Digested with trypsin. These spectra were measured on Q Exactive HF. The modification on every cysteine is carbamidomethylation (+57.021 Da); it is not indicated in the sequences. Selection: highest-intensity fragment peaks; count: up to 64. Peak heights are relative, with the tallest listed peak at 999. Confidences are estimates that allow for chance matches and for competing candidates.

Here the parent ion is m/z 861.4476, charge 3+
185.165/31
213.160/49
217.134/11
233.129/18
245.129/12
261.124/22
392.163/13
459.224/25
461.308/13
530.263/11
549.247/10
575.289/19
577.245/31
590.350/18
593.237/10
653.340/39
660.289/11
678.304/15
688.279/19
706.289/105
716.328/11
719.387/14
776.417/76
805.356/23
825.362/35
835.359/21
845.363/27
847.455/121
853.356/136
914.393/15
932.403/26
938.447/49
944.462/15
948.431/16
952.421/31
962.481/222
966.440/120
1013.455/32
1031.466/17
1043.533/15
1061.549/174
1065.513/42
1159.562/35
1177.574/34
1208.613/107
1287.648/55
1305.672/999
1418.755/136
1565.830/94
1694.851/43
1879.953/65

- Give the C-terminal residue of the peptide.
  K, lysine.

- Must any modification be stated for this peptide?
  No, there is none to report.

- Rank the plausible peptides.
  VLVPYMGGAEFLPFVDAGEESVKK
ID confidence: 99%

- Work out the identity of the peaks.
  185.165 a2, 213.160 b2, 217.134 internal PF-CO, 233.129 internal PY-CO, 245.129 internal PF, 261.124 internal PY, 392.163 internal PYM, 459.224 internal PFVD, 461.308 y4, 530.263 internal PFVDA, 577.245 internal PYMGGA, 590.350 y5, 653.340 y12²⁺, 776.417 y7, 847.455 y8, 944.462 y9-H2O, 962.481 y9, 1043.533 y10-H2O, 1061.549 y10, 1208.613 y11, 1287.648 y12-H2O, 1305.672 y12, 1418.755 y13, 1565.830 y14, 1879.953 y18

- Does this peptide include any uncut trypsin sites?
  n = 1; after K23.

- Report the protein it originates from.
  serine--tRNA ligase (BN1205_000670, B6KHT7, Toxoplasma gondii), residues 456 to 479.